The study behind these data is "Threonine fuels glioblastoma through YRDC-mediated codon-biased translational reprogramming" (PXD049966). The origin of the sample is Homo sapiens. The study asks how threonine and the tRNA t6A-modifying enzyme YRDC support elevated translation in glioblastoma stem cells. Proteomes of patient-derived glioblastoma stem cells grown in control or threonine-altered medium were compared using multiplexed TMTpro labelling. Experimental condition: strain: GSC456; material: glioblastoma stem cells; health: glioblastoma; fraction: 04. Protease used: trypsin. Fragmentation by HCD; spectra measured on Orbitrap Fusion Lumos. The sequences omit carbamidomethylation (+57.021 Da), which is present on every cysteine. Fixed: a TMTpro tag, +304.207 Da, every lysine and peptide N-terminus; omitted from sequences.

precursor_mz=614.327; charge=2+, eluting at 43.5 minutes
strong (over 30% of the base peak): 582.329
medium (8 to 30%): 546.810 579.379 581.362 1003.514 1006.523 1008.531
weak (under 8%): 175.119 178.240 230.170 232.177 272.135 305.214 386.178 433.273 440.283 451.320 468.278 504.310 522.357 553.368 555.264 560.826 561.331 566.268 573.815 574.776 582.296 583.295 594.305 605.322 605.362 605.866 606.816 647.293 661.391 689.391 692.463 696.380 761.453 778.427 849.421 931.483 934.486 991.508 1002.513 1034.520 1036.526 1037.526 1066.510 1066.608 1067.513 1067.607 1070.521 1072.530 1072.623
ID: YLPM[+15.9949]NNR, probability 90%
Mods: oxidation on M4; Calculated monoisotopic mass: 1226.6402 Da; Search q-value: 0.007; Precursor neutral mass: 1226.639 Da
Ion assignments:
ion	m/z
y1	175.12
y5	647.29
b1	468.28
b2	581.36
y2-NH3	272.14
y3-NH3	386.18
y5-CH4SO	583.30
y6-CH4SO	696.38
b4-CH4SO	761.45
b6-NH3	1036.53
a1	440.28
a2	553.37
parent-CH4SO++	582.33
parent-H2O++	605.32
whole tag	305.21
b6-NH3 isotope	1037.53